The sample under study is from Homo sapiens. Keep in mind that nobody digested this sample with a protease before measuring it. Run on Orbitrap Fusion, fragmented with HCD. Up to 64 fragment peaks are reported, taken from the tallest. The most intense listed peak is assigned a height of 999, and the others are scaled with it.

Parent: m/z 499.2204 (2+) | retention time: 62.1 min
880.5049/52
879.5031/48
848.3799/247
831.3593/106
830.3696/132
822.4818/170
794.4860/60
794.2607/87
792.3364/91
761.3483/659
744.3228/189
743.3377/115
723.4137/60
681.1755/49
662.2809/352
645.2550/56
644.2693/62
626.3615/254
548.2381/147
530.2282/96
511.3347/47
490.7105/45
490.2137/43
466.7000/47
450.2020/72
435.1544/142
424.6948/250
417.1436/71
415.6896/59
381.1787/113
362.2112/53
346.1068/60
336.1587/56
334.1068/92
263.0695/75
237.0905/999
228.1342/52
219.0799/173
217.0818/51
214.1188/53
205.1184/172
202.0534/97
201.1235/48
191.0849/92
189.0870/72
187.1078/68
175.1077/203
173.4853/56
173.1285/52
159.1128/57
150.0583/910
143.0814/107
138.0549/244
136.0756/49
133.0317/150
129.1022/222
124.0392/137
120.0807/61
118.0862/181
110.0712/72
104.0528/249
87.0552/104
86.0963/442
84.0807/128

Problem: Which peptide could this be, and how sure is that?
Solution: AM[Oxidation]DTLNVSM
Assignment confidence: 99%

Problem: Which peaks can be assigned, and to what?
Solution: 237.0905 -> y2, 150.0583 -> y1, 761.3483 -> b7, 86.0963 -> imm. L/I, 662.2809 -> b6, 104.0528 -> imm. M, 848.3799 -> b8, 744.3228 -> b7-NH3, 219.0799 -> b2, 548.2381 -> b5, 435.1544 -> b4, 830.3696 -> b8-H2O, 743.3377 -> b7-H2O, 831.3593 -> b8-NH3, 87.0552 -> imm. N, 530.2282 -> b5-H2O, 334.1068 -> b3, 191.0849 -> a2, 263.0695 -> internal M[Oxidation]D, 450.2020 -> y4, 189.0870 -> internal DT-CO, 417.1436 -> b4-H2O, 187.1078 -> internal VS, 644.2693 -> b6-H2O, 159.1128 -> internal VS-CO, 645.2550 -> b6-NH3, 336.1587 -> y3, 214.1188 -> internal NV, 228.1342 -> internal LN, 217.0818 -> internal DT, 490.7105 -> parent-NH3++, 490.2137 -> parent-H2O++
Further peaks fit a co-eluting peptide: RLLQDPVGV [z=2] - 118.0862 -> y1, 175.1077 -> y2, 511.3347 -> b4, 626.3615 -> b5, 723.4137 -> b6, 822.4818 -> b7, 879.5031 -> b8